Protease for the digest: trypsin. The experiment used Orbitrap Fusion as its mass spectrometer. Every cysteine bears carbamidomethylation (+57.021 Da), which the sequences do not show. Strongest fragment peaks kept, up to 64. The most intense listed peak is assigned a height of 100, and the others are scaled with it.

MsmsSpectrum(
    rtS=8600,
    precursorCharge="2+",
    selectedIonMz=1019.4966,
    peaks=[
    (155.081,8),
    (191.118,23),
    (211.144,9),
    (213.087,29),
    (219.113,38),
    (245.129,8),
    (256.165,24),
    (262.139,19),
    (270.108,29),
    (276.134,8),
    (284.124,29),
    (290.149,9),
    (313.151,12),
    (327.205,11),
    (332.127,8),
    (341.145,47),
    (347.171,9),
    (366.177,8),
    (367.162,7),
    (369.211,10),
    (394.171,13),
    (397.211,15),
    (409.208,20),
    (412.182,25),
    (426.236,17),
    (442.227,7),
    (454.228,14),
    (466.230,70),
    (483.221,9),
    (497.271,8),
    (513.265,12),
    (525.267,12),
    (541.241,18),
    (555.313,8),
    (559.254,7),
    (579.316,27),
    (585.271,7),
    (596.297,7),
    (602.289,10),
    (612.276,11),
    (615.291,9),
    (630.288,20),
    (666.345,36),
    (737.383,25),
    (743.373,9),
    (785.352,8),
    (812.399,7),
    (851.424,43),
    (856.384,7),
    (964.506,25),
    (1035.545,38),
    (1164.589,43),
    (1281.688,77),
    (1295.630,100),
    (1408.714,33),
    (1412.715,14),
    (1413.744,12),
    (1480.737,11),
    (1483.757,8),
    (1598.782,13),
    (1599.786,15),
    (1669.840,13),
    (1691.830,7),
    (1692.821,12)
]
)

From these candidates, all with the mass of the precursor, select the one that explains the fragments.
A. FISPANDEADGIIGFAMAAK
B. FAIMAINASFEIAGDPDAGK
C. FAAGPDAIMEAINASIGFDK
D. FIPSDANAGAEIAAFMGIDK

C, which is FAAGPDAIMEAINASIGFDK.

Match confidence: secure, 99%
Peaks accounted for:
mz,ion
155.081,internal GP
191.118,a2
213.087,internal PD
219.113,b2
245.129,internal IM
262.139,y2
270.108,internal GPD
284.124,internal PDA
290.149,b3
332.127,internal MEA
341.145,internal AGPD
347.171,b4
397.211,internal PDAI
409.208,y3
466.230,y4
541.241,b6-H2O
559.254,b6
579.316,y5
602.289,a7
612.276,b7-H2O
630.288,b7
666.345,y6
737.383,y7
743.373,b8
851.424,y8
964.506,y9
1035.545,y10
1164.589,y11
1295.630,y12
1408.714,y13
1691.830,y16
1692.821,y16 iso1
Probable co-eluting peptide: AALLADAMPLLTELGYYGR (2+, m/z 1019.54): b3 256.165, b6 555.313, y5 615.291, y11 1281.688, y12 1412.715, y13 1483.757, y14 1598.782